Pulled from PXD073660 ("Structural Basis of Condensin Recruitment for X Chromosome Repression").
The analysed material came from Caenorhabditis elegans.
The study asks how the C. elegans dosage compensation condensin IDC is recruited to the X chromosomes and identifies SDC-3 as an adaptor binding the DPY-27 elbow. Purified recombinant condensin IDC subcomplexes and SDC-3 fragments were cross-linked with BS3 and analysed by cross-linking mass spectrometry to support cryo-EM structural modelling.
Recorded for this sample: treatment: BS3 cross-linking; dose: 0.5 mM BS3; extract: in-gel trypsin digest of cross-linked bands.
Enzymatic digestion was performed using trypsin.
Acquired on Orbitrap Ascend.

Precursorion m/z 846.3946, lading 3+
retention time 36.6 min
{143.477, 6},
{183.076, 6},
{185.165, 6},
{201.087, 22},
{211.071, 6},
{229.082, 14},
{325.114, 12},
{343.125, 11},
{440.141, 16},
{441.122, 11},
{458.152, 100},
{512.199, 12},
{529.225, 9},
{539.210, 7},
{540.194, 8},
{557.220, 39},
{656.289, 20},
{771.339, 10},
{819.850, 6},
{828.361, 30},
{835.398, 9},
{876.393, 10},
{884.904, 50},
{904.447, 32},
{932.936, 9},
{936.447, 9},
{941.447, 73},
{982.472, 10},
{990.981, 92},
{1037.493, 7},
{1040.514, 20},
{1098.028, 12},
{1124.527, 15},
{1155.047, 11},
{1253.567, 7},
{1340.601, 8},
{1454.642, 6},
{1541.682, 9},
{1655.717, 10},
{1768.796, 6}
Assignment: [Delta:H(2)C(2)]-DSNDVVILNSNSESTTGEENKMK [likely, 70%] / other [long shot, 30%]
Neutral mass: 2536.162 Da
Assignments: 835.398 is y7+; 936.447 is y8+; 1037.493 is y9+; 1124.527 is y10+; 1253.567 is y11+; 1340.601 is y12+; 1454.642 is y13+; 1541.682 is y14+; 771.339 is y14++; 1655.717 is y15+; 828.361 is y15++; 1768.796 is y16+; 884.904 is y16++; 941.447 is y17++; 990.981 is y18++; 1040.514 is y19++; 1098.028 is y20++; 1155.047 is y21++; 229.082 is b2+; 343.125 is b3+; 458.152 is b4+; 557.220 is b5+; 656.289 is b6+; 819.850 is y15-NH3++; 876.393 is y16-NH3++; 932.936 is y17-NH3++; 982.472 is y18-NH3++; 211.071 is b2-H2O+; 325.114 is b3-H2O+; 440.141 is b4-H2O+; 441.122 is b4-NH3+; 539.210 is b5-H2O+; 540.194 is b5-NH3+; 201.087 is a2+; 529.225 is a5+